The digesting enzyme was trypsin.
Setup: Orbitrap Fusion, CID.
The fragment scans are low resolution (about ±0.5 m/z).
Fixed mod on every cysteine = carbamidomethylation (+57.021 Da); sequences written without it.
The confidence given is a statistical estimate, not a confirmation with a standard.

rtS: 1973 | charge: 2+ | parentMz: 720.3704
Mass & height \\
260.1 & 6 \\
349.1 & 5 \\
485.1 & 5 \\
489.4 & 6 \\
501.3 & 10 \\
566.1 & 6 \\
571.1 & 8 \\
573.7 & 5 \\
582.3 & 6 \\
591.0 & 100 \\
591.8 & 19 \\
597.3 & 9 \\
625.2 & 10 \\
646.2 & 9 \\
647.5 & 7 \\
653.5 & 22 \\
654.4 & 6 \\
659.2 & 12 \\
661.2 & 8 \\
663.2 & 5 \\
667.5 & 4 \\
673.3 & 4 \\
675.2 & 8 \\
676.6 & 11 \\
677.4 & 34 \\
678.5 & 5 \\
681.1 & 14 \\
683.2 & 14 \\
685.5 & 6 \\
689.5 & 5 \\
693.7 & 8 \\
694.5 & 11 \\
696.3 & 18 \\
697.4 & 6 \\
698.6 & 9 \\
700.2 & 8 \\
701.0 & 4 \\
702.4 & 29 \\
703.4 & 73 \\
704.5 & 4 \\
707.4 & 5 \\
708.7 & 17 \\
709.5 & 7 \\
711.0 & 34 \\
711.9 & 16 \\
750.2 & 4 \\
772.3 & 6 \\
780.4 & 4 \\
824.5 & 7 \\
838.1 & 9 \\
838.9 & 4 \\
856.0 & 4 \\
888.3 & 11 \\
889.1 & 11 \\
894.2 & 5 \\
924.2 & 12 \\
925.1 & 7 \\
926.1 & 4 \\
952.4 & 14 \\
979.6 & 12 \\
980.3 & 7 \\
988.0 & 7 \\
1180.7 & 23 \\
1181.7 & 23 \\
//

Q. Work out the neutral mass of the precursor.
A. Using (m/z − 1.00728) × 2, the mass is 1438.726 Da.

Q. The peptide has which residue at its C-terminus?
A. R (arginine).

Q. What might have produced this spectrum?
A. MQPMKQALYSSR - near certain

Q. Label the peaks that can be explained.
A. [(349.1, "y_3"), (625.2, "y_5"), (696.3, "y_6"), (824.5, "y_7"), (952.4, "y_8"), (1180.7, "y_10"), (591.0, "y_10++"), (260.1, "b_2"), (711.0, "precursor-H2O++"), (697.4, "y_6 isotope")]

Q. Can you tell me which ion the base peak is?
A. m/z 591.0 is assigned as y_10++, that is, the last 10 residues (PMKQALYSSR), charge 2+.

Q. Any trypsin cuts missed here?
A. 1: after K5.

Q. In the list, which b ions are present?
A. b2.